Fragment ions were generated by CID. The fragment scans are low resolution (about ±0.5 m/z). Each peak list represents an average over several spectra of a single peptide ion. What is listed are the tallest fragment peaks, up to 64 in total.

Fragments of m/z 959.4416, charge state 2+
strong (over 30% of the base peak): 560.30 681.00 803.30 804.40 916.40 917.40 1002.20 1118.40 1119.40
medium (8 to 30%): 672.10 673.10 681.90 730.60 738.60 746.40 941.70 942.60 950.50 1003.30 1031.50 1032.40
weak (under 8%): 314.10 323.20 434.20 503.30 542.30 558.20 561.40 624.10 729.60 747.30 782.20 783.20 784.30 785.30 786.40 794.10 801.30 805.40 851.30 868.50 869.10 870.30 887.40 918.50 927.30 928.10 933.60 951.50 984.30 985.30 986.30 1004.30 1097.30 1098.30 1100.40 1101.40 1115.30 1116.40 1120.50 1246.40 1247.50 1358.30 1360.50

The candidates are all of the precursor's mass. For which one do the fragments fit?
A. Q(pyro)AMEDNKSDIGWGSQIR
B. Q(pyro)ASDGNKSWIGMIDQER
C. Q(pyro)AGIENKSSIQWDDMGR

Answer: A
The b and y ions that match come to 20 for A, 3 for B and 2 for C.

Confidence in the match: very strong, 99%
Labelled peaks:
503.30,y4+
560.30,y5+
746.40,y6+
803.30,y7+
916.40,y8+
1031.50,y9+
1118.40,y10+
1246.40,y11+
1360.50,y12+
681.00,y12++
738.60,y13++
868.50,y15++
314.10,b3+
672.10,b6+
887.40,b8+
1002.20,b9+
1115.30,b10+
1358.30,b12+
542.30,y5-H2O+
785.30,y7-H2O+
1100.40,y10-H2O+
782.20,b7-H2O+
783.20,b7-NH3+
869.10,b8-H2O+
984.30,b9-H2O+
985.30,b9-NH3+
1097.30,b10-H2O+
1098.30,b10-NH3+
950.50,parent-H2O++
561.40,y5+ iso1
673.10,b6+ iso1
747.30,y6+ iso1
804.40,y7+ iso1
917.40,y8+ iso1
986.30,b9-NH3+ iso1
1003.30,b9+ iso1
1032.40,y9+ iso1
1116.40,b10+ iso1
1119.40,y10+ iso1
1247.50,y11+ iso1